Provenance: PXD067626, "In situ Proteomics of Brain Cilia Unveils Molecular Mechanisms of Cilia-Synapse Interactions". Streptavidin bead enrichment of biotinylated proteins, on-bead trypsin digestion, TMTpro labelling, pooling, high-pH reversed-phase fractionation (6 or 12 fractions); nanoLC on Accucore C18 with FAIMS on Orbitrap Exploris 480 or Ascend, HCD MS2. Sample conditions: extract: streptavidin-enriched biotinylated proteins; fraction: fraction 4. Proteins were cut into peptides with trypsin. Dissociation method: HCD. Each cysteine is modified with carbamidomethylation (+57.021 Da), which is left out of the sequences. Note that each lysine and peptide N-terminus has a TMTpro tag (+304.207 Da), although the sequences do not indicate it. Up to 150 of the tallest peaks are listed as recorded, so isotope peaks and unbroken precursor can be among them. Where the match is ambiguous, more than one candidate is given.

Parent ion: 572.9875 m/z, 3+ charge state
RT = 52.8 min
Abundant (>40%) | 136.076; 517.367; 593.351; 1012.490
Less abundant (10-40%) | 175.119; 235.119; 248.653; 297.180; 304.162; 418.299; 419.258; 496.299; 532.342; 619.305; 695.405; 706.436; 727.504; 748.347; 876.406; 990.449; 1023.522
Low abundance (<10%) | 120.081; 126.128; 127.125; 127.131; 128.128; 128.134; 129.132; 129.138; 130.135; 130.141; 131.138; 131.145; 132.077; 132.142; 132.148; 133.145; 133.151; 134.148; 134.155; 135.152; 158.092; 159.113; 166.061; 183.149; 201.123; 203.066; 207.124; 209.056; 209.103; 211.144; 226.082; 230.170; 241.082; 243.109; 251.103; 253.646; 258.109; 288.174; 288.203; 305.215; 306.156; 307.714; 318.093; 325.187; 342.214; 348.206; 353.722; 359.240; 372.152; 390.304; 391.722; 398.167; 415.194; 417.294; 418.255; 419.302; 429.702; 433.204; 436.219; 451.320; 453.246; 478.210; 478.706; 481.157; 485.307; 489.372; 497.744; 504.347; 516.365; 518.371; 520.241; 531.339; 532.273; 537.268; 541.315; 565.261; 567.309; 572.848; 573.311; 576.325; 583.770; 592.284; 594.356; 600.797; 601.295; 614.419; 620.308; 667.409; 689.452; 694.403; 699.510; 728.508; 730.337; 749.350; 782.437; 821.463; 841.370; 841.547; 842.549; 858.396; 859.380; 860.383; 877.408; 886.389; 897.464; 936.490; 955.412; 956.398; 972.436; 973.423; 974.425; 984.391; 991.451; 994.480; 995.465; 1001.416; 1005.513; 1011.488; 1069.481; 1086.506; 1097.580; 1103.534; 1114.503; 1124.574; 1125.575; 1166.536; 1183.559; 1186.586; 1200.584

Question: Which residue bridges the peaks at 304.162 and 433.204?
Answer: A gap of 129.042 fits glutamate (E), residue mass 129.043.

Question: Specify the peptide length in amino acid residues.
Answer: Length: 12 residues.

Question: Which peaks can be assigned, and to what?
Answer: 126.128: reporter ion, 127.125: reporter ion, 127.131: reporter ion, 128.128: reporter ion, 128.134: reporter ion, 129.132: reporter ion, 129.138: reporter ion, 130.135: reporter ion, 130.141: reporter ion, 131.138: reporter ion, 131.145: reporter ion, 132.142: reporter ion, 132.148: reporter ion, 133.145: reporter ion, 133.151: reporter ion, 134.148: reporter ion, 134.155: reporter ion, 135.152: reporter ion, 158.092: y1-NH3, 175.119: y1, 304.162: y2, 305.215: whole tag, 325.187: internal PLN, 372.152: internal NQE, 390.304: a1, 415.194: y3-H2O, 418.299: b1, 419.302: b1+i, 429.702: y7-H2O²⁺, 433.204: y3, 453.246: internal PLNQ, 489.372: a2, 517.367: b2, 518.371: b2+i, 532.273: y4, 567.309: precursor-NH3³⁺, 592.284: y10-NH3²⁺, 600.797: y10²⁺, 601.295: y10²⁺+i, 614.419: b3, 619.305: y5, 620.308: y5+i, 699.510: a4, 727.504: b4, 728.508: b4+i, 730.337: y6-H2O, 748.347: y6, 749.350: y6+i, 841.547: b5, 842.549: b5+i, 858.396: y7-H2O, 859.380: y7-NH3, 860.383: y7-NH3+i, 876.406: y7, 877.408: y7+i, 972.436: y8-H2O, 973.423: y8-NH3, 974.425: y8-NH3+i, 990.449: y8, 991.451: y8+i, 1086.506: y9-NH3, 1103.534: y9, 1183.559: y10-NH3, 1200.584: y10

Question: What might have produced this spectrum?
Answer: LVPLNQESVEER (99%)
Likely co-fragmented peptide: NLYSDDIPHALR, charge 3, m/z 573.31; its peaks: 288.203: y2, 359.240: y3, 496.299: y4, 532.342: b2, 593.351: y5, 695.405: b3, 706.436: y6, 782.437: b4, 821.463: y7, 897.464: b5, 936.490: y8, 1012.490: b6, 1023.522: y9, 1125.575: b7, 1186.586: y10